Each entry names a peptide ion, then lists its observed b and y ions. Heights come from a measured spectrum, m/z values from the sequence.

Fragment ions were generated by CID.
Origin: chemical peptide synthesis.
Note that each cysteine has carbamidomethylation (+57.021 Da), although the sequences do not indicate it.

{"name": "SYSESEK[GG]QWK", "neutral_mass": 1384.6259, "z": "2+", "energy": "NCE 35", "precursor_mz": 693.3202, "masses": [251.103,333.192,338.135,460.235,461.251,467.177,524.757,554.209,568.273,649.804,683.252,703.389,832.431,919.463,925.390,1048.506,1053.448,1135.538,1239.528], "heights": [90,190,80,60,160,50,30,20,999,130,130,240,200,579,150,240,170,390,240], "annotation": ["b2","y2","b3","y6++","y3","b4","y7++","b5","y8++","y9++","b6","y4","y5","y6","b7","y7","b8","y8","b9"]}

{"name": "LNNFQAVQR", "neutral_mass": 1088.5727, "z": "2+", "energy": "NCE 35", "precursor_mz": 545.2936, "masses": [175.119,228.134,303.178,342.177,374.709,402.246,431.730,473.283,488.752,489.246,601.342,617.304,688.341,748.410,787.410,862.453,915.468,976.496], "heights": [109,309,490,164,54,454,109,854,327,436,999,218,127,581,127,908,109,54], "annotation": ["y1","b2","y2","b3","y6++","y3","y7++","y4","y8++","b4","y5","b5","b6","y6","b7","y7","b8","y8"]}

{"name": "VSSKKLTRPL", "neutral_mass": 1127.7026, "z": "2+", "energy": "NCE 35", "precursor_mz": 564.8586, "masses": [187.108,229.155,322.211,364.245,372.734,385.256,402.235,428.292,450.785,471.808,486.303,499.311,515.324,530.330,599.388,643.414,727.482,744.461,855.577,900.562,942.609,997.615], "heights": [24,141,35,59,24,153,94,200,223,705,435,259,364,235,999,176,964,82,71,317,71,24], "annotation": ["b2","y2","b6++","y6++","b7++","y3","b4","y7++","b8++","y8++","y4","b9++","y9++","b5","y5","b6","y6","b7","y7","b8","y8","b9"]}

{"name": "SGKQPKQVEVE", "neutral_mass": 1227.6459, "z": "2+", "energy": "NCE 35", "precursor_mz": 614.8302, "masses": [247.129,273.156,366.200,401.214,414.727,427.248,475.240,478.756,498.267,541.304,542.803,571.314,603.298,731.393,754.421,828.446,853.489,956.505,982.532,1081.600], "heights": [60,50,20,190,10,80,20,40,30,999,140,60,40,30,50,440,40,90,200,20], "annotation": ["y2","b3","y6++","b4","y7++","b8++","y4","y8++","b5","b10++","y9++","y10++","y5","y6","b7","y7","b8","y8","b9","b10"]}

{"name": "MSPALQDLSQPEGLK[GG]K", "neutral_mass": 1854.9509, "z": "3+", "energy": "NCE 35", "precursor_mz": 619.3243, "masses": [219.080,393.229,457.259,500.254,557.317,559.356,628.312,678.859,735.402,743.339,770.920,785.452,819.446,856.423,862.963], "heights": [125,312,21,62,83,42,42,62,83,21,42,229,999,21,354], "annotation": ["b2","y6++","y7++","b5","y9++","y4","b6","y11++","y12++","b7","y13++","y6","y14++","b8","y15++"]}

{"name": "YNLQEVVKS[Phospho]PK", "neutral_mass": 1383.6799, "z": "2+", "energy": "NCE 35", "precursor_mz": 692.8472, "masses": [244.166,278.114,319.667,369.202,391.198,411.164,433.723,487.769,497.752,519.256,539.259,554.294,571.268,611.316,619.794,638.327,648.299,737.396,747.367,846.436,866.438,974.531,994.497,1107.581,1141.529,1238.582], "heights": [769,779,10,40,160,619,30,40,90,210,440,999,50,210,110,629,290,440,330,719,290,340,170,230,130,30], "annotation": ["y2","b2","y5++","y6++","b3","y3","y7++","b8++","y8++","b4","y4","y9++","b9++","y10++","b10++","y5","b5","y6","b6","b7","y7","b8","y8","y9","b9","b10"]}

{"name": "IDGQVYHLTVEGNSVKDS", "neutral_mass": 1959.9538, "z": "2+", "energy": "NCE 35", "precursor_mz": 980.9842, "masses": [349.172,414.198,448.240,513.267,514.264,535.272,649.315,656.830,676.330,706.337,713.852,724.854,757.368,774.389,813.389,835.379,838.418,866.929,870.949,924.442,926.473,928.463,934.448,1027.521,1035.495,1126.589,1148.579,1255.632,1285.638,1312.653,1426.696,1448.702,1513.728,1547.770,1612.797], "heights": [80,20,30,30,20,40,30,10,30,180,30,30,40,30,160,210,20,999,30,60,220,739,100,130,220,150,180,210,250,30,70,220,40,40,110], "annotation": ["y3","b4","y4","b5","b9++","y5","y6","b12++","b6","y7","b13++","y13++","b14++","y14++","b7","y8","y15++","y16++","b16++","y17++","b8","b17++","y9","b9","y10","b10","y11","b11","y12","b12","b13","y13","b14","y14","b15"]}

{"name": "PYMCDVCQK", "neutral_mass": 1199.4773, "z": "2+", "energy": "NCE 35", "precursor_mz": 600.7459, "masses": [261.123,275.171,392.164,435.202,470.688,534.270,552.195,649.297,667.221,766.290,809.328,926.320,940.369,1054.379,1103.432], "heights": [300,20,90,150,30,270,140,150,220,70,470,50,999,60,180], "annotation": ["b2","y2","b3","y3","y7++","y4","b4","y5","b5","b6","y6","b7","y7","b8","y8"]}

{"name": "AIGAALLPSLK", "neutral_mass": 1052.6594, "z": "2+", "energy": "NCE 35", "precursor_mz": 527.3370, "masses": [185.128,242.150,260.197,313.187,347.229,371.247,384.224,435.276,444.282,491.818,497.308,557.366,610.392,670.450,707.445,741.487,794.477,812.524,869.545,907.561], "heights": [140,100,20,220,30,20,360,100,919,80,500,569,759,709,40,579,20,90,999,90], "annotation": ["b2","b3","y2","b4","y3","y7++","b5","y9++","y4","y10++","b6","y5","b7","y6","b8","y7","b9","y8","y9","b10"]}

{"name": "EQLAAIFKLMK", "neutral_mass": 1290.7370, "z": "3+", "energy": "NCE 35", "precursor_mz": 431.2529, "masses": [333.704,390.246,391.237,425.765,461.283,517.825,519.332,573.323,666.401], "heights": [30,470,30,270,999,739,20,10,20], "annotation": ["y5++","y6++","y3","y7++","y8++","y9++","y4","b10++","y5"]}

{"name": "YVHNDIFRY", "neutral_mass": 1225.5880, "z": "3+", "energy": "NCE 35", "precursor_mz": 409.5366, "masses": [243.129,263.139,299.671,315.138,338.182,371.680,400.198,482.735,485.251,523.264,532.270,598.335,629.268,742.352], "heights": [40,20,20,220,50,200,20,120,999,50,100,50,200,10], "annotation": ["y3++","b2","y4++","b5++","y2","b6++","b3","y7++","y3","b8++","y8++","y4","b5","b6"]}